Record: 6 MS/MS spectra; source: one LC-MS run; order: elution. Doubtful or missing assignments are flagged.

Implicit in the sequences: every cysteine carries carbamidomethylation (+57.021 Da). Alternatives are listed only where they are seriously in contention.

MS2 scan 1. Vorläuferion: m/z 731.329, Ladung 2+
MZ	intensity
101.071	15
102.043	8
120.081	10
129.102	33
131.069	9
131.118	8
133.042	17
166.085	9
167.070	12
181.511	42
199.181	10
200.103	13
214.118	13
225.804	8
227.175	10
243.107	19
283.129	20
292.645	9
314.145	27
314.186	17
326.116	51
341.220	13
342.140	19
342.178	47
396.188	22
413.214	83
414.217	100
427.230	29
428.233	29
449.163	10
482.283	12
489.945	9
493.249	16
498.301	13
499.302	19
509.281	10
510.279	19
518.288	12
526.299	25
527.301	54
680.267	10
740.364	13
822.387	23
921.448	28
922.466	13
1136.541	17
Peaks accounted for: y1 at 166.085, y2 at 326.116, b6 at 822.387, b7 at 921.448, b9 at 1136.541, imm Q at 101.071, imm F at 120.081, imm C(cam) at 133.042
Candidate sequences:
#1 KICYQEVSQCF, probability 75%

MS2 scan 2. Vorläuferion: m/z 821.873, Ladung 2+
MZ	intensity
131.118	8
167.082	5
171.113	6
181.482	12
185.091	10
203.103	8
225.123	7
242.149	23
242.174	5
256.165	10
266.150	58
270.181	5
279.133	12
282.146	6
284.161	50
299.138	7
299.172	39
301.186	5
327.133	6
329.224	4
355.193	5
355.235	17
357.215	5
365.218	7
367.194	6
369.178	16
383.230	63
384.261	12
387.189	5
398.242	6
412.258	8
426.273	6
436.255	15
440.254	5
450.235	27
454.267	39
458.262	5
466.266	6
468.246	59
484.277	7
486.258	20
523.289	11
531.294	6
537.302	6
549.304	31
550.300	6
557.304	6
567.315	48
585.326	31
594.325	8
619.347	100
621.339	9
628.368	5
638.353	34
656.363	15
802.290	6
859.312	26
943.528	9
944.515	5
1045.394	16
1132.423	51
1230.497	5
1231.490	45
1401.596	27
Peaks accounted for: none made
Candidate sequences: not identified

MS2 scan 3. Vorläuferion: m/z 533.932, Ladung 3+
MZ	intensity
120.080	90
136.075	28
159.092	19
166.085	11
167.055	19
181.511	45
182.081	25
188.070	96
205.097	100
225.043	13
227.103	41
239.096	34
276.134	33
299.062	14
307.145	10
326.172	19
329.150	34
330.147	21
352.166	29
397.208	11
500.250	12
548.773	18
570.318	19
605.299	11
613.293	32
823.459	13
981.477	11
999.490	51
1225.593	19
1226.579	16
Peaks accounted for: y1 at 205.097, y2 at 276.134, b9 at 999.490, b9^2 at 500.250, b10^2 at 548.773, b11 at 1225.593, b11^2 at 613.293, b9-H2O at 981.477, int(PE) at 227.103, int(PEV) at 326.172, int(APEV) at 397.208, imm F at 120.080, imm W at 159.092
Candidate sequences:
#1 EKTHVADFAPEVAW, probability 90%
Formula: C74H106N18O22
Share of listed intensity explained: 51%
Backbone bonds with an ion: 5 of 13
Order not fixed by the main ion series: E1-A9

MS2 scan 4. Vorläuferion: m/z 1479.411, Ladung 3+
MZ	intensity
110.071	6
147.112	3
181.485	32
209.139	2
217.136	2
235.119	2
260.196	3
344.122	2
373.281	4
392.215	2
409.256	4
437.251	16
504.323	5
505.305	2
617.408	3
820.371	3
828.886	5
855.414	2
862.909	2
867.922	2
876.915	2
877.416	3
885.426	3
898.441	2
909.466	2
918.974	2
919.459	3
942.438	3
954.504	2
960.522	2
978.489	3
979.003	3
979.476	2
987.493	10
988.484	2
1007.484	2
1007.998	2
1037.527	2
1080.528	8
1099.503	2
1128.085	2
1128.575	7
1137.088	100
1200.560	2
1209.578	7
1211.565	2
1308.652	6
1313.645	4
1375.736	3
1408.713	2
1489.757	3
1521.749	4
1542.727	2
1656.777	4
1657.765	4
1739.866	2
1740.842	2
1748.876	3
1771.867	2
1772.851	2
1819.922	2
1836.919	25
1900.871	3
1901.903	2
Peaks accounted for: y1 at 147.112, y2 at 260.196, y3 at 373.281, y4 at 504.323, y5 at 617.408, y8 at 960.522, y12 at 1375.736, y13 at 1489.757, y15 at 1739.866, y16 at 1836.919, y16^2 at 918.974, b8 at 855.414, b9 at 954.504, b16 at 1771.867, y16-NH3 at 1819.922, imm H at 110.071
Candidate sequences:
#1 LGEDNINVVEGNEQFISASKSIVH[Oxidation]PSYNSNTLNNDIMLIK with an M+3 precursor, probability 90%
Formula: C191H306N52O67S
Share of listed intensity explained: 19%
Backbone bonds with an ion: 13 of 39
Order not fixed by the main ion series: L1-V8, E10-I16, S17-H24, S26-Y27, S29-L32, N33-D35

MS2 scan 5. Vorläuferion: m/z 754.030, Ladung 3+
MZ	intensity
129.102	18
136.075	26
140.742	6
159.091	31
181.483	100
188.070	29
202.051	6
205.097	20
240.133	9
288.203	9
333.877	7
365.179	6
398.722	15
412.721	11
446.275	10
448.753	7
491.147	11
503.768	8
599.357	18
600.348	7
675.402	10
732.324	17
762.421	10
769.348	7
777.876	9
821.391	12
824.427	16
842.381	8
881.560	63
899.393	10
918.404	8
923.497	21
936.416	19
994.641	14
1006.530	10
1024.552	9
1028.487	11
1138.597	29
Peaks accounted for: y1 at 205.097, y3 at 446.275, y6 at 821.391, y7 at 936.416, b8 at 923.497, b9 at 1024.552, b10 at 1138.597, b13^2 at 777.876, b17^2 at 1028.487, y7-H2O at 918.404, b9-H2O at 1006.530, b9-H2O^2 at 503.768, b13-NH3^2 at 769.348, b15-NH3^2 at 899.393, int(DDME) at 491.147, imm Y at 136.075, imm W at 159.091
Candidate sequences:
#1 YPIEHGIITNWDDMEKIW, probability 90%
Formula: C105H150N24O30S
Share of listed intensity explained: 39%
Backbone bonds with an ion: 8 of 17
Order not fixed by the main ion series: Y1-I8, M14-E15, K16-I17

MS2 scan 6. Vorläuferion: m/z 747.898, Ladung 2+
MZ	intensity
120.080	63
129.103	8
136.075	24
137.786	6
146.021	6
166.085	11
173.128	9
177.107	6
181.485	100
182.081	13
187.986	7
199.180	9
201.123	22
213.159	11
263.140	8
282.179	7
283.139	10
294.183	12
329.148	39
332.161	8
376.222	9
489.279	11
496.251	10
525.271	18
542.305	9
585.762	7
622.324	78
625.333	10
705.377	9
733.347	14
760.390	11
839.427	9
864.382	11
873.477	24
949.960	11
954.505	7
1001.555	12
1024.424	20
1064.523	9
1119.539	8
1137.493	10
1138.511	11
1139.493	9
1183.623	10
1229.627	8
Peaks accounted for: y1 at 182.081, y2 at 329.148, y4 at 525.271, y5 at 622.324, b2 at 213.159, b8 at 873.477, y9-H2O at 1064.523, b3-H2O at 282.179, int(PPV) at 294.183, int(PAY) at 332.161, int(PAYPPV) at 625.333, imm F at 120.080, imm Y at 136.075
Candidate sequences:
#1 IVSLEPAYPPVFY, probability 90%
Formula: C75H107N13O19
Share of listed intensity explained: 44%
Backbone bonds with an ion: 5 of 12
Order not fixed by the main ion series: I1-V2, S3-Y8, P10-V11

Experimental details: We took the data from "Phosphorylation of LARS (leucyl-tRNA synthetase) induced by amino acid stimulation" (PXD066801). Organism of origin: Homo sapiens. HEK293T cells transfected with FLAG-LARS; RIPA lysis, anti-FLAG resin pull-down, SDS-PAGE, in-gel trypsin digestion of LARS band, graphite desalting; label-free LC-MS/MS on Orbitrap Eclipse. Experimental condition: strain: HEK293T; material: cells; genotype: overexpression of FLAG-tagged LARS; extract: anti-FLAG affinity purification, in-gel digest of LARS band. The protease here was trypsin. Mass spectrometer: Orbitrap Eclipse.